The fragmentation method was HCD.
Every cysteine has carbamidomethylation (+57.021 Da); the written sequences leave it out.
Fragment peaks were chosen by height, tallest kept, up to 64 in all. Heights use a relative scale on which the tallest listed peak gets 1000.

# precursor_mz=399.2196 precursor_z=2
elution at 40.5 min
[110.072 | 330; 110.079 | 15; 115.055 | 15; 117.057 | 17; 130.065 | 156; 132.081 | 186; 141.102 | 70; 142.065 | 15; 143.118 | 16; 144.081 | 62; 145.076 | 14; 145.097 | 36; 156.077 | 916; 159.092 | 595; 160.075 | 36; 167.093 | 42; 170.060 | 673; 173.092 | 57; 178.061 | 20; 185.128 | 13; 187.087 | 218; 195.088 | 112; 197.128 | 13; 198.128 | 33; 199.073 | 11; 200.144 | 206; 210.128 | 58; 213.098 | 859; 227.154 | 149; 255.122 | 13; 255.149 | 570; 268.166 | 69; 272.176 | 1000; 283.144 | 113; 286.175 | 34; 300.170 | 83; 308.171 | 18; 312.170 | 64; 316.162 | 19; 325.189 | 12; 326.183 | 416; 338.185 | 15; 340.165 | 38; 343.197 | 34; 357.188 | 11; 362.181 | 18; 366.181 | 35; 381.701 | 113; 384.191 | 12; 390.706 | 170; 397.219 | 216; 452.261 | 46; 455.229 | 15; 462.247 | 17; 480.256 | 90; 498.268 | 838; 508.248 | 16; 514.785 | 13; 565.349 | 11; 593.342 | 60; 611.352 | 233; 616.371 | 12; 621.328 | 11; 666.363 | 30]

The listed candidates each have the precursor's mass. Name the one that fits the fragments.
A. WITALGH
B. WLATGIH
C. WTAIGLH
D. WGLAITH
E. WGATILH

Result: A, WITALGH.

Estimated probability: 99%
Peak assignments: 110.072 = immonium H | 145.097 = int(TA-CO) | 156.077 = y1 | 159.092 = immonium W | 173.092 = int(TA) | 185.128 = int(AL) | 195.088 = y2-H2O | 213.098 = y2 | 268.166 = int(ITA-H2O) | 272.176 = a2 | 286.175 = int(ITA) | 300.170 = b2 | 308.171 = y3-H2O | 326.183 = y3 | 343.197 = int(TALG) | 390.706 = prec-NH3²⁺ | 397.219 = y4 | 480.256 = y5-H2O | 498.268 = y5 | 593.342 = y6-H2O | 611.352 = y6